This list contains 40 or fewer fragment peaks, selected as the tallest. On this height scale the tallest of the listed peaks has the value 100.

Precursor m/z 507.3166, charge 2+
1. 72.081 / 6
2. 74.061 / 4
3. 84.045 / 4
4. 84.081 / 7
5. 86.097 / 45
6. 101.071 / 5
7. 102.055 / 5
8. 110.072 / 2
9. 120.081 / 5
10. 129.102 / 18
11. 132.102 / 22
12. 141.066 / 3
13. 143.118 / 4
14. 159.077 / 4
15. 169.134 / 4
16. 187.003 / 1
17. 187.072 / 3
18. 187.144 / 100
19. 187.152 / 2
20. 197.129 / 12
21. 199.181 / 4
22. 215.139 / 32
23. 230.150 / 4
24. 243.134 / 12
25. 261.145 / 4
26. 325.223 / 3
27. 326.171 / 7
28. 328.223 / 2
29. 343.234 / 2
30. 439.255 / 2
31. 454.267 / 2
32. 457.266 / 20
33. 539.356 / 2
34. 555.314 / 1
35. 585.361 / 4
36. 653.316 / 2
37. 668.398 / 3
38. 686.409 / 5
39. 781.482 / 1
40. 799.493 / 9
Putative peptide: TLLTKPVEI (high, 99%)
Modified residues: none | Precursor error: +1.8 ppm | Share of listed intensity explained: 84% | Bond coverage: 6 of 8 | Source protein: 1-phosphatidylinositol 4,5-bisphosphate phosphodiesterase gamma-1 (PLCG1, P19174) | Observed mass: 1012.619 Da | Order not fixed by the main ion series: T1-L2, P6-V7
Ions assigned: 72.081 V immonium; 74.061 a_1; 84.045 E-H2O immonium; 84.081 K-NH3 immonium; 86.097 L/I immonium; 102.055 E immonium; 132.102 y_1; 187.144 a_2; 197.129 b_2-H2O; 215.139 b_2; 230.150 internal-TK; 243.134 y_2-H2O; 261.145 y_2; 325.223 internal-KPV; 326.171 internal-PVE; 328.223 b_3; 343.234 internal-LTK; 439.255 y_4-H2O; 454.267 internal-KPVE; 457.266 y_4; 539.356 b_5-H2O; 585.361 y_5; 668.398 y_6-H2O; 686.409 y_6; 781.482 y_7-H2O; 799.493 y_7

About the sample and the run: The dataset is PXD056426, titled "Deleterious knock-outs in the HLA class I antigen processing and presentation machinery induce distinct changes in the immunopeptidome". Organism: Homo sapiens. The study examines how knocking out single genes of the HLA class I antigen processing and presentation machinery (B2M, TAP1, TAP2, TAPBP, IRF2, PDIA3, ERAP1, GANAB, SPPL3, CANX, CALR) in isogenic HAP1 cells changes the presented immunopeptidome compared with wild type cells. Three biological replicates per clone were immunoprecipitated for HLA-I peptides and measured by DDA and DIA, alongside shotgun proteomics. Conditions of this sample: strain: HAP1; material: cultured cells; extract: HLA class I immunopeptides (W6/32 immunoprecipitation). No protease step here; the peptides were measured undigested. Instrument used: Q Exactive HF. Fragmentation used: HCD.